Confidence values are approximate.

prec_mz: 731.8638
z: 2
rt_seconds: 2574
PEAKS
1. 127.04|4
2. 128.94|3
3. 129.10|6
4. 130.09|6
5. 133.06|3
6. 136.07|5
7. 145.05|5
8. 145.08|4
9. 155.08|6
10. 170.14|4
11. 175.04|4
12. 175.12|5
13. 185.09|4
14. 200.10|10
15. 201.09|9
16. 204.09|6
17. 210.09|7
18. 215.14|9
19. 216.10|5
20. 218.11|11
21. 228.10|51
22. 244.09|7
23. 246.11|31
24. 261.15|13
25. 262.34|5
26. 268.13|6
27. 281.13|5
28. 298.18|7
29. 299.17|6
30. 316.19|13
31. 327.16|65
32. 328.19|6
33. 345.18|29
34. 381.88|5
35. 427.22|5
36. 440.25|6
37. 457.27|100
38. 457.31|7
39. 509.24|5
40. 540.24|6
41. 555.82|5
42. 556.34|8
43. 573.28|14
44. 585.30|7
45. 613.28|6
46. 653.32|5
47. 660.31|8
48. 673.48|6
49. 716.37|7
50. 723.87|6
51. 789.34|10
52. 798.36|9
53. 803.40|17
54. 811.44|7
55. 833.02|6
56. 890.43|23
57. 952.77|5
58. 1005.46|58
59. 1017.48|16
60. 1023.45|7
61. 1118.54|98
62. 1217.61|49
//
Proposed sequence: [Carbamidomethyl]-STVIDSSC[Carbamidomethyl]VPVNK
Match probability: 0.70
Lower-ranked matches: other - 0.30
Precursor neutral mass: 1461.713 Da
Annotation: 129.10 y1-H2O, 130.09 y1-NH3, 218.11 a2, 228.10 b2-H2O, 246.11 b2, 261.15 y2, 327.16 b3-H2O, 345.18 b3, 440.25 b4-H2O, 457.27 y4, 556.34 y5, 573.28 b5, 660.31 b6, 716.37 y6, 803.40 y7, 890.43 y8, 1005.46 y9, 1118.54 y10, 1217.61 y11

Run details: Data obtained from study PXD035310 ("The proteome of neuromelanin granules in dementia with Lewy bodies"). Sample source (organism): Homo sapiens. The digesting enzyme was trypsin. Data were collected with HCD fragmentation on Orbitrap Fusion Lumos.